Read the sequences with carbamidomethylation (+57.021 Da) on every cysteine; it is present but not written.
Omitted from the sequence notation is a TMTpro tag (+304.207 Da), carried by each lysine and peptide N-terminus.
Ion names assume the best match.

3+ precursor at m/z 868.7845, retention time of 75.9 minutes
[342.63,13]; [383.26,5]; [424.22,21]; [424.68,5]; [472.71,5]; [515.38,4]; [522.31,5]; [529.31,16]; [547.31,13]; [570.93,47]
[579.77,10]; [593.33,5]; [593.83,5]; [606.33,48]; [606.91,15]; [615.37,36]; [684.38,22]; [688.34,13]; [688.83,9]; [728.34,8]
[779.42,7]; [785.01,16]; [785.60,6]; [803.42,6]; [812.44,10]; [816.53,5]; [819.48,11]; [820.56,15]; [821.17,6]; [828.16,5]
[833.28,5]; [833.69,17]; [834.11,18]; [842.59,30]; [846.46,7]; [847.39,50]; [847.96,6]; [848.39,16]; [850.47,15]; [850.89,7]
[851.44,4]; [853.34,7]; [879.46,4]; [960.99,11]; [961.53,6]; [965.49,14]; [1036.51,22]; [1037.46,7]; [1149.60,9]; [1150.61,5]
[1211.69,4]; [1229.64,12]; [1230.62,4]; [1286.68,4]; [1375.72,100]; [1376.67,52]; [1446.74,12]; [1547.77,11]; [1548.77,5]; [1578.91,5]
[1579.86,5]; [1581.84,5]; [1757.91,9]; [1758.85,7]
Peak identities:
  1375.72 y12
  1376.67 y12 isotope
  847.39 b5
  606.33 b9-H2O(2+)
  570.93 b8-H2O(2+)
  615.37 b9(2+)
  684.38 b4
  1036.51 y9
  424.22 b5(2+)
  529.31 b3-H2O or b7(2+)
  785.01 b12(2+)
  850.47 y7
  820.56 b13(2+)
  965.49 y8
  342.63 b4(2+)
  688.34 y12(2+)
  547.31 b3
  1446.74 y13
  1229.64 b9
  819.48 a5
  960.99 y17(2+)
  1547.77 y14
  579.77 b8(2+)
  1757.91 y16
  1149.60 y10
  728.34 b11(2+)
  1758.85 y16 isotope
  1037.46 y9 isotope
  779.42 y6
  1548.77 y14 isotope
  472.71 b6(2+)
  522.31 y4
  1150.61 y10 isotope
  879.46 y16(2+)
  1230.62 b9 isotope
  1211.69 b9-H2O
Shortlist:
* NGAHYPLTAPELADAQETFVR	almost certain, 99%
Chemical formula: C110[13C]7H179N29[15N]2O36
Mass error: +0.5 ppm
Share of listed intensity explained: 75%
Cleavages seen: 13 of 20
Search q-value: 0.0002
Order not fixed by the main ion series: N1-A3, P10-E11, Q16-E17, T18-R21

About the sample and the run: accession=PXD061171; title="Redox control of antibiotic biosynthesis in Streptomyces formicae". This one is from Streptomyces formicae. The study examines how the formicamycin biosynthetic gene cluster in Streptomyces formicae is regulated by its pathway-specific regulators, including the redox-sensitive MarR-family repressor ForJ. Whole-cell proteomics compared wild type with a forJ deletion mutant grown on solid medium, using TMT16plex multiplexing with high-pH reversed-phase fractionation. The sample: material: whole-cell biomass; medium: SFM agar; time: 5 days growth. The digestion used trypsin. Mass spectrometer: Orbitrap Eclipse. Fragmentation method: CID. Fragment tolerance: 0.5 m/z.